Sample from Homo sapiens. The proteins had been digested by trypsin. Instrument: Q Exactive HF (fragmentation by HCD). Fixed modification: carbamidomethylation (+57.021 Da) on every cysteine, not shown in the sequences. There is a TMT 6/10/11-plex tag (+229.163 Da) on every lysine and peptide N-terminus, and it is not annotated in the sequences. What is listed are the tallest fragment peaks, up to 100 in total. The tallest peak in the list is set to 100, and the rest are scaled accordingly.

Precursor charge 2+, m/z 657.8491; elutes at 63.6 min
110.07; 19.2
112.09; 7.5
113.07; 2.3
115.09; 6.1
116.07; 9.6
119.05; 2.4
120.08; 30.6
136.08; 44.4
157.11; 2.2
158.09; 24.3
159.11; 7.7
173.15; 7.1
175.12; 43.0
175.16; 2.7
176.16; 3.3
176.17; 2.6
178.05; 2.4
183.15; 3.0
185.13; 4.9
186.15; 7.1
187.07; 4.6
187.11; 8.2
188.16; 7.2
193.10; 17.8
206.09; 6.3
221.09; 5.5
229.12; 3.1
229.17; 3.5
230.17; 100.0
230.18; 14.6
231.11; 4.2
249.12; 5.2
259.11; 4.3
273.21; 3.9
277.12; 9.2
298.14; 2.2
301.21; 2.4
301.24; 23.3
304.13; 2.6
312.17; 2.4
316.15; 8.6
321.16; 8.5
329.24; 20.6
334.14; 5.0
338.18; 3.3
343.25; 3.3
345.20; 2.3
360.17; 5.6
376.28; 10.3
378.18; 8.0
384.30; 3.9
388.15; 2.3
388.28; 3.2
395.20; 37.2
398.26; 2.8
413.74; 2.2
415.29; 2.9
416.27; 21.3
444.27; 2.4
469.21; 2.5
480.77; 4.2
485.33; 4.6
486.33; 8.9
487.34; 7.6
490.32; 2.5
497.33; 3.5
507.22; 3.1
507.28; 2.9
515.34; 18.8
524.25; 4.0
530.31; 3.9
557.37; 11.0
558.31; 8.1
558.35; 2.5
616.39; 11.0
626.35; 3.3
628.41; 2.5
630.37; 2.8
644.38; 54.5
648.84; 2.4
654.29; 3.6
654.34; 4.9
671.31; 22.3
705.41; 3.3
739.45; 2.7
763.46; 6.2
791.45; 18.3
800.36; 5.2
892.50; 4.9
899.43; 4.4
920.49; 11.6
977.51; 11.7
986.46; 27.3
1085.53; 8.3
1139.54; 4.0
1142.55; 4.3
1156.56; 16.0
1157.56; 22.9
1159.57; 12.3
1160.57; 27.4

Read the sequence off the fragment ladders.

The neutral mass is 1313.684 Da for the 2+ precursor at m/z 657.8491.

y ladder (C-terminus first), start = water + proton (19.018):
y1 175.12: +156.10 = R
y2 338.18: +163.06 = Y
y3 395.20: +57.02 = G
y4 524.25: +129.05 = E
y5 671.31: +147.06 = F
y6 800.36: +129.05 = E
y7 899.43: +99.07 = V
y8 986.46: +87.03 = S
Last y -> MH+ (whole peptide): 328.23 = V with the terminal +229.16

From the N-terminus, the b series, with one proton (1.007) as its origin:
b1 329.24: +328.23 = V with the terminal +229.16
b2 416.27: +87.03 = S
b3 515.34: +99.07 = V
b4 644.38: +129.04 = E
b5 791.45: +147.07 = F
b6 920.49: +129.04 = E
b7 977.51: +57.02 = G
End of the b ladder to MH+ - H2O: 319.17 = tentatively R + Y, order unknown

For the matched peptide, VSVEFEGYR, the calculated mass is 1313.682 Da.

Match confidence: 99%
Fragment annotation: 112.09 imm R-NH3 | 120.08 imm F | 136.08 imm Y | 157.11 y1-H2O | 158.09 y1-NH3 | 159.11 int. SV-CO | 175.12 y1 | 187.07 int. EG | 187.11 int. SV | 193.10 int. GY-CO | 221.09 int. GY | 229.12 int. VE | 230.17 cleaved tag | 249.12 int. EF-CO | 259.11 int. EF-H2O | 277.12 int. EF | 298.14 int. SVE-H2O | 301.24 a1 | 316.15 int. SVE | 321.16 y2-NH3 | 329.24 b1 | 334.14 int. FEG | 338.18 y2 | 378.18 y3-NH3 | 388.28 a2 | 395.20 y3 | 398.26 b2-H2O | 416.27 b2 | 487.34 a3 | 497.33 b3-H2O | 507.22 y4-NH3 | 515.34 b3 | 524.25 y4 | 616.39 a4 | 644.38 b4 | 648.84 precursor-H2O++ | 654.29 y5-NH3 | 671.31 y5 | 763.46 a5 | 791.45 b5 | 800.36 y6 | 892.50 a6 | 899.43 y7 | 920.49 b6 | 977.51 b7 | 986.46 y8